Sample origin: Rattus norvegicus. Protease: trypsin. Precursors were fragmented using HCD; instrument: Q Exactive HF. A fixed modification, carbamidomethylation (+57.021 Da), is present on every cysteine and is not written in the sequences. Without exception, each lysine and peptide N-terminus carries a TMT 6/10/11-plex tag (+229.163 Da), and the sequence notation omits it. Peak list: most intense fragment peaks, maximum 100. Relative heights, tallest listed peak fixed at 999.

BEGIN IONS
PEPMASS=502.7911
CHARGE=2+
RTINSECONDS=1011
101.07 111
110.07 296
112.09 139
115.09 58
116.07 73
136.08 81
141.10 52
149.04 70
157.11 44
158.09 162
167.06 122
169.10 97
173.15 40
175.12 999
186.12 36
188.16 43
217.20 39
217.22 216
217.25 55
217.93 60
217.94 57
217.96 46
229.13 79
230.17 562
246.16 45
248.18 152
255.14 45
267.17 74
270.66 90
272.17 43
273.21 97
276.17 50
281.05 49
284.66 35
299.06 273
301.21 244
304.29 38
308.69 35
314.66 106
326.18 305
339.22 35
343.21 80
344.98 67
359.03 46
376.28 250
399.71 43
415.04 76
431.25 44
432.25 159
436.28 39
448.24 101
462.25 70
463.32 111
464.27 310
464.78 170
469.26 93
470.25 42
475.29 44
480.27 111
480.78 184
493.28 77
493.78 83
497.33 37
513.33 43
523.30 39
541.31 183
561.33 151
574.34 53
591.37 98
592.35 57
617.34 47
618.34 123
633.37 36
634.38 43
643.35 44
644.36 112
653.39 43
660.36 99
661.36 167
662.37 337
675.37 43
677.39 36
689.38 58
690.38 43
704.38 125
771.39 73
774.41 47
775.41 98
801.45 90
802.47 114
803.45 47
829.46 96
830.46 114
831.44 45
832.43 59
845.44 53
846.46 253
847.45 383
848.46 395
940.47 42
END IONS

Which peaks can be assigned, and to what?
112.09 Imm-R-NH3
136.08 Imm-Y
157.11 y1-H2O
158.09 y1-NH3
175.12 y1
229.13 y2-NH3
230.17 intact tag
246.16 y2
273.21 a1
301.21 b1
326.18 y3-NH3
343.21 y3
436.28 a2
464.27 b2
493.78 precursor-H2O(2+)
523.30 y5-H2O
541.31 y5
561.33 b3
634.38 a4
644.36 b4-H2O
662.37 b4
704.38 y6
802.47 a6
830.46 b6

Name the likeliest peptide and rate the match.
AYPTPAR
How sure: 0.99

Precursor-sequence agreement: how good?
The error is +2.3 ppm relative to the theoretical m/z of 502.7900.

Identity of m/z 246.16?
The peak at m/z 246.16 is y2: the last 2 residues (AR), charge 1+.

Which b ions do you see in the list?
b1, b2, b3, b4 and b6.